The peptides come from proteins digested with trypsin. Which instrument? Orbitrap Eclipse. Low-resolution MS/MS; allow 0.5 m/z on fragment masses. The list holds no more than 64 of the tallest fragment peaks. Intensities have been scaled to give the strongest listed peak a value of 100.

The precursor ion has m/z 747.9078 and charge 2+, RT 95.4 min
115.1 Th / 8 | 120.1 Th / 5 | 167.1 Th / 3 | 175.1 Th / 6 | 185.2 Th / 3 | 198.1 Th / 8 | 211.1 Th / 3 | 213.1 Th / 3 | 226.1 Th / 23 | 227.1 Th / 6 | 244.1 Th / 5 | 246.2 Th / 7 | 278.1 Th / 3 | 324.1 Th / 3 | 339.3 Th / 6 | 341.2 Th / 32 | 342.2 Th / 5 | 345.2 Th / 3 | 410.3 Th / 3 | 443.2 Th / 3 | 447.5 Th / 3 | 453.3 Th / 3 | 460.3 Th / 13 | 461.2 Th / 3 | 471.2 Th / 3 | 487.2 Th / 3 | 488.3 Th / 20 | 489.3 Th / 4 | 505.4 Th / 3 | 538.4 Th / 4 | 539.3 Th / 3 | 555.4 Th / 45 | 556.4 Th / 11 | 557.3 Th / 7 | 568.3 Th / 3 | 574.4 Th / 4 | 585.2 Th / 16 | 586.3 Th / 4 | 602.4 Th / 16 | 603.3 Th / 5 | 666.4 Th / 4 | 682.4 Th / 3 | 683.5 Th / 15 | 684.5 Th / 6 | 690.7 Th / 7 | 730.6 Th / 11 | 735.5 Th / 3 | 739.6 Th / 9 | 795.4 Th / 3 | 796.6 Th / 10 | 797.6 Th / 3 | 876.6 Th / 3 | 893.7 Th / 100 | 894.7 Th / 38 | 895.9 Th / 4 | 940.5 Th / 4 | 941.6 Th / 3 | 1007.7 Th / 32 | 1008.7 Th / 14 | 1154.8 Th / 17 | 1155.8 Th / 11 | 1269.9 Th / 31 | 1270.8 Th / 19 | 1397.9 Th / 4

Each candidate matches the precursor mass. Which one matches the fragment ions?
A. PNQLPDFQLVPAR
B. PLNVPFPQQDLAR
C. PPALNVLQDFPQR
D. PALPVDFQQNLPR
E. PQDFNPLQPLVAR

E (PQDFNPLQPLVAR). b and y ions with a match: 9 for A, 8 for B, 2 for C, 2 for D and 17 for E.

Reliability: almost certain, 99%
Interpreted peaks:
  120.1 imm. F
  175.1 y1
  198.1 a2
  226.1 b2
  246.2 y2
  324.1 b3-NH3
  341.2 b3
  345.2 y3
  447.5 y8(2+)
  460.3 a4
  471.2 b4-NH3
  488.3 b4
  489.3 b4 13C
  538.4 y5-NH3
  555.4 y5
  556.4 y5 13C
  574.4 a5
  585.2 b5-NH3
  586.3 b5-NH3 13C
  602.4 b5
  603.3 b5 13C
  666.4 y6-NH3
  682.4 b6-NH3
  683.5 y6
  684.5 y6 13C
  795.4 b7-NH3
  796.6 y7
  797.6 y7 13C
  876.6 y8-NH3
  893.7 y8
  894.7 y8 13C
  940.5 b8
  1007.7 y9
  1008.7 y9 13C
  1154.8 y10
  1155.8 y10 13C
  1269.9 y11
  1270.8 y11 13C
  1397.9 y12